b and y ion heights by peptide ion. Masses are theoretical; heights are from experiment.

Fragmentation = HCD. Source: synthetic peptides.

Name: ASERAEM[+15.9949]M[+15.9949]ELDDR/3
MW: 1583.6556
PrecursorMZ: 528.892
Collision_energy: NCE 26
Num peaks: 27
159.076 24 b2
175.119 15 y1
259.632 3 y4++
290.146 54 y2
322.654 6 b6++
396.171 50 b7++
397.671 23 y6++
405.173 68 y3
444.220 9 b4
469.689 43 b8++
471.189 24 y7++
515.257 12 b5
518.257 100 y4
534.210 50 b9++
535.710 3 y8++
571.229 3 y9++
590.752 5 b10++
644.300 38 b6
647.299 56 y5
649.279 22 y10++
713.800 79 y11++
757.317 73 y12++
791.335 35 b7
794.335 31 y6
938.371 6 b8
941.370 3 y7
1067.413 10 b9

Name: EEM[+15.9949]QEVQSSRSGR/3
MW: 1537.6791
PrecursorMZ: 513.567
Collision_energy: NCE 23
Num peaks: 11
238.140 1 y4++
259.092 5 b2
281.656 5 y5++
325.172 25 y6++
389.202 62 y7++
406.128 3 b3
438.736 83 y8++
503.257 85 y9++
567.286 100 y10++
640.804 37 y11++
705.326 2 y12++

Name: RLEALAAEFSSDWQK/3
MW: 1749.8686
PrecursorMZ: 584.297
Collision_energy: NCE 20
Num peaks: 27
147.113 13 y1
275.171 3 y2
327.700 22 b6++
363.219 34 b7++
375.674 9 y6++
427.740 39 b8++
449.209 33 y7++
461.251 4 y3
470.272 5 b4
501.274 24 b9++
513.730 5 y8++
544.790 18 b10++
549.249 11 y9++
576.278 19 y4
583.356 34 b5
654.393 72 b6
663.310 46 y5
725.430 59 b7
738.859 3 b13++
750.342 96 y6
802.889 8 b14++
854.473 100 b8
897.410 70 y7
1001.541 10 b9
1026.453 22 y8
1097.490 8 y9
1290.632 3 b12

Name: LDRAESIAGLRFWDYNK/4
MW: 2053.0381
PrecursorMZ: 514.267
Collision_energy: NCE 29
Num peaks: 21
147.113 5 y1
261.156 5 y2
293.153 2 b5++
336.669 4 b6++
385.219 1 b3
393.211 1 b7++
423.884 2 y10+++
424.219 14 y3
456.257 1 b4
539.246 3 y4
571.293 6 y8++
585.299 11 b5
599.804 48 y9++
609.316 4 y15+++
635.322 100 y10++
647.659 20 y16+++
672.331 49 b6
691.864 6 y11++
735.380 7 y12++
758.407 2 b13++
785.415 12 b7

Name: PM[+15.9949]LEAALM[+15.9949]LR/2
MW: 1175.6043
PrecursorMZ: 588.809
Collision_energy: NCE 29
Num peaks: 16
175.119 7 y1
245.095 98 b2
288.203 3 y2
358.180 23 b3
435.238 8 y3
487.222 15 b4
540.283 10 y9++
548.323 17 y4
558.259 6 b5
619.360 21 y5
629.296 2 b6
690.397 46 y6
742.380 2 b7
819.439 56 y7
932.523 100 y8
1079.559 13 y9

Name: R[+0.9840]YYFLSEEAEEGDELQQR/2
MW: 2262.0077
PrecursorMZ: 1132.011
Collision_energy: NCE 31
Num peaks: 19
175.119 7 y1
303.178 13 y2
321.156 9 b2
431.236 21 y3
484.219 32 b3
544.320 17 y4
631.287 8 b4
673.363 37 y5
788.390 5 y6
845.411 47 y7
974.454 48 y8
1103.496 39 y9
1174.533 60 y10
1303.576 48 y11
1432.619 33 y12
1519.651 100 y13
1632.735 31 y14
1779.803 17 y15
1942.866 5 y16

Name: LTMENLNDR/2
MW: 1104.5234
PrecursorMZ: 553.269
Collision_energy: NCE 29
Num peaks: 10
175.119 6 y1
215.139 34 b2
404.189 20 y3
446.203 14 y7++
496.727 6 y8++
517.273 16 y4
631.316 51 y5
760.358 59 y6
891.399 100 y7
992.447 38 y8

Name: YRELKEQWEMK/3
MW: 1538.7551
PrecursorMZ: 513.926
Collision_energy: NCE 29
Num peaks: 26
147.113 51 y1
278.153 100 y2
297.141 1 y4++
320.172 9 b2
345.700 7 b5++
361.171 2 y5++
407.196 13 y3
410.222 34 b6++
425.692 1 y6++
449.214 38 b3
474.251 21 b7++
489.739 7 y7++
546.281 20 y8++
562.298 77 b4
567.291 19 b8++
593.275 45 y4
610.803 2 y9++
631.812 95 b9++
690.393 39 b5
697.332 47 b10++
721.334 27 y5
819.436 10 b6
850.376 39 y6
947.495 9 b7
978.471 2 y7
1133.574 3 b8

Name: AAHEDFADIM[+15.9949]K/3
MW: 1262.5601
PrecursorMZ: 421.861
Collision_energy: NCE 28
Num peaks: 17
147.113 15 y1
204.120 2 y3++
261.633 2 y4++
262.609 13 b5++
280.140 19 b3
294.148 56 y2
297.152 2 y5++
336.143 2 b6++
407.232 40 y3
409.183 11 b4
522.259 100 y4
524.210 78 b5
593.296 34 y5
596.769 2 y10++
671.278 86 b6
742.315 9 b7
857.342 7 b8